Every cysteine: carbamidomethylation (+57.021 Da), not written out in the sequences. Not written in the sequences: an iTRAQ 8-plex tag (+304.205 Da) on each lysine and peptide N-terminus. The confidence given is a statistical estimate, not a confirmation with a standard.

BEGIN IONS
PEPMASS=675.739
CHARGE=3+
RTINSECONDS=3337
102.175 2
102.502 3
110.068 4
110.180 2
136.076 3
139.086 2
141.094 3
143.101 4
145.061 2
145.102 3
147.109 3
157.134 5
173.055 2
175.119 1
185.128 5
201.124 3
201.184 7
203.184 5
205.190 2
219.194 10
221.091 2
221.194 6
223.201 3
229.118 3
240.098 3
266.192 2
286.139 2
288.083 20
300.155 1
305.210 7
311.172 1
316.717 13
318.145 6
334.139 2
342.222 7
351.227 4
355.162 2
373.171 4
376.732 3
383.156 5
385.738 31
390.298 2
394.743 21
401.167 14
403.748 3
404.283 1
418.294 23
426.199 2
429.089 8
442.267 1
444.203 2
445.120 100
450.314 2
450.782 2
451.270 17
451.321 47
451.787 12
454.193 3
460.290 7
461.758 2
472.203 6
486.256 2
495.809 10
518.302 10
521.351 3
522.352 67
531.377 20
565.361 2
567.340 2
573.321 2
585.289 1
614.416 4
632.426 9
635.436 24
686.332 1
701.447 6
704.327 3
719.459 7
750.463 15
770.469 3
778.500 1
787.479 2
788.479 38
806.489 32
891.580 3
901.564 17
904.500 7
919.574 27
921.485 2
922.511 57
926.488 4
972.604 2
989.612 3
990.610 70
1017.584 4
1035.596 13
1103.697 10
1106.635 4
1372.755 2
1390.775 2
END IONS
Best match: ILTSSLALN(deam)GDLAK - 98%
Mods: deamidation on N9; Formula: C76[13C]14H157N21[15N]2O28; Monoisotopic mass: 2024.1979 Da
Annotation:
N(deam)G-CO internal	145.061
LA-CO internal	157.134
N(deam)G internal	173.055
LA internal	185.128
SL internal	201.124
LN(deam) internal	229.118
LN(deam)G internal	286.139
N(deam)GD internal	288.083
ALN(deam) internal	300.155
whole tag	305.210
a1	390.298
LN(deam)GD internal	401.167
b1	418.294
y1	451.321
y6^2	461.758
y7^2	518.302
y2	522.352
b2	531.377
b3-H2O	614.416
b3	632.426
y3	635.436
b4-H2O	701.447
b4	719.459
y4	750.463
a5	778.500
b5-H2O	788.479
b5	806.489
a6	891.580
b6-H2O	901.564
y6-H2O	904.500
b6	919.574
y6	922.511
b7-H2O	972.604
b7	990.610
y7-H2O	1017.584
y7	1035.596
b8	1103.697
y8	1106.635
b11-H2O	1372.755
b11	1390.775

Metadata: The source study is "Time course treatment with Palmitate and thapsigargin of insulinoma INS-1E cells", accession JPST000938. Sample from Rattus rattus. The protease used was trypsin. For these measurements the instrument was LTQ Orbitrap Velos and fragmentation was done by HCD.